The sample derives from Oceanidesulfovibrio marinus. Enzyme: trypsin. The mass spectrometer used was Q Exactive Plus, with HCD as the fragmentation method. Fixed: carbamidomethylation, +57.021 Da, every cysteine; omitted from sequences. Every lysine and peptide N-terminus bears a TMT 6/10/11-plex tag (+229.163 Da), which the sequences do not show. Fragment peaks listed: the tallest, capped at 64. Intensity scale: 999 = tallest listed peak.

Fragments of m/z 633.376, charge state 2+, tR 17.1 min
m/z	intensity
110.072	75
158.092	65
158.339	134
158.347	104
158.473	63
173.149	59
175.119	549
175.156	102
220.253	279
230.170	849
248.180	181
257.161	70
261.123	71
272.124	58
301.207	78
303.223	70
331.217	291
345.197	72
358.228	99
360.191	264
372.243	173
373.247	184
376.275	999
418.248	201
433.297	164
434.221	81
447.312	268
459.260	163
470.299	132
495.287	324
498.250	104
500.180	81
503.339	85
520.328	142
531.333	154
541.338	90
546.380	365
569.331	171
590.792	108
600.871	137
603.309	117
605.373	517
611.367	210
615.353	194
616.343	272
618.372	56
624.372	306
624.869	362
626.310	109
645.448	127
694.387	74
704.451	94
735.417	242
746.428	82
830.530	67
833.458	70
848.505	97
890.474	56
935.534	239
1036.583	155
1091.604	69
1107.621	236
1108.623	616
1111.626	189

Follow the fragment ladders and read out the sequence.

Precursor m/z 633.376, charge 2+, neutral mass 1264.737 Da.

y series from the C-terminal end, starting value H2O + H+ (19.018):
y1 376.275: +357.257 = K(+229.16)
y2 433.297: +57.022 = G
y3 520.328: +87.031 = S
y5 735.417: +215.089 = possibly N + T, or Q + S (order not shown)
y6 848.505: +113.088 = L/I
y7 935.534: +87.029 = S
Remainder from the last y ion to MH+: 330.21 = T with the terminal +229.16

b series read N-terminus first; origin at a proton (1.007):
b1 331.217: +330.210 = T with the terminal +229.16
b2 418.248: +87.031 = S
b3 531.333: +113.085 = L/I
b5 746.428: +215.095 = possibly N + T, or Q + S (order not shown)
b6 833.458: +87.030 = S
b7 890.474: +57.016 = G
From: last b ion; to: whole peptide (MH+ - H2O); difference: 357.26 = K(+229.16)

That gives TSL[gap 215.095]SGK; these steps do not settle the rest. Mass does not tell L from I, so L stands for either.

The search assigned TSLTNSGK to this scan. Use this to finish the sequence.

- TN: calculated 215.091, observed 215.095
The peptide's calculated mass is 1264.739 Da.

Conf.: very strong
Fragment ions: {"230.170": "tag ion", "303.223": "a1", "331.217": "b1", "376.275": "y1", "418.248": "b2", "433.297": "y2", "459.260": "y7-H2O++", "503.339": "a3", "520.328": "y3", "531.333": "b3", "624.372": "precursor-H2O++", "624.869": "precursor-NH3++", "735.417": "y5", "746.428": "b5", "833.458": "b6", "848.505": "y6", "890.474": "b7", "935.534": "y7"}